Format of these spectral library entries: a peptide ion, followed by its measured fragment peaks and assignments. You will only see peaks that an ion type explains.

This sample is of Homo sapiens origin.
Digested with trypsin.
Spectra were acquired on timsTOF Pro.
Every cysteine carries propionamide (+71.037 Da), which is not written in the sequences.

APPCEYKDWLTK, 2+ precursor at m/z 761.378
361.245 3 y_3
536.237 2 internal EYKD
547.325 9 y_4
564.212 3 internal PCEY
662.349 3 y_5
677.328 8 y_10++
732.296 2 b_6
752.376 2 prec-H2O++
790.452 2 y_6
807.330 4 internal PCEYKD
953.502 5 y_7
975.414 4 b_8
1082.555 3 y_8
1256.582 2 b_10-H2O
1256.591 6 y_9
1353.651 7 y_10
1450.706 67 y_11
1521.742 100 prec
Conf.: 0.99